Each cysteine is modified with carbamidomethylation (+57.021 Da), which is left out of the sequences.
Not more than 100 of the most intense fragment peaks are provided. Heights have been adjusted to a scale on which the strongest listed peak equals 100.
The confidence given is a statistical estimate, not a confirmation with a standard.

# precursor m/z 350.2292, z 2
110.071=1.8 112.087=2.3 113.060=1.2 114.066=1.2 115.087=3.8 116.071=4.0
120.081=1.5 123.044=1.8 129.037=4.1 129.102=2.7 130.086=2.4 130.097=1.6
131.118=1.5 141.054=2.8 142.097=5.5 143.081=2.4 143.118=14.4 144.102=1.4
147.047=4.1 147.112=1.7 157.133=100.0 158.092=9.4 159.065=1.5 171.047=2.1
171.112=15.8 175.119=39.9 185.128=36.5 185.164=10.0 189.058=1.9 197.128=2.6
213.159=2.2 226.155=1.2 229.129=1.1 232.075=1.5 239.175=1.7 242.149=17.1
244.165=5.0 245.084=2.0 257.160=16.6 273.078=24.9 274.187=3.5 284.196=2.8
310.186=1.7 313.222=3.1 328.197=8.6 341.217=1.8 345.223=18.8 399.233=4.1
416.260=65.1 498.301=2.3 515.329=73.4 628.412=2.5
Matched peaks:
112.087,immonium R-NH3
115.087,internal-AA-CO
143.081,internal-AA
143.118,internal-VA-CO
157.133,a2
158.092,y1-NH3
171.112,internal-VA
175.119,y1
185.128,b2
185.164,internal-LV-CO
213.159,internal-LV
242.149,internal-VAA
257.160,y2-NH3
274.187,y2
284.196,b3
328.197,y3-NH3
341.217,internal-VAAV
345.223,y3
399.233,y4-NH3
416.260,y4
498.301,y5-NH3
515.329,y5
628.412,y6
Match: ALVAAVR
How sure: very high, 99%
Modifications: none
Elemental formula: C31H58N10O8
Cleavages seen: 6 of 6
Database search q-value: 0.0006
From protein: Albumin (Alb, P02770)
Organism: Rattus norvegicus
Observed mass: 698.444 Da
Order taken from the database: none

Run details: organism=Rattus norvegicus. Sample conditions: method: nanoLC-MS/MS, data-dependent acquisition, label-free. Protein cleavage by trypsin.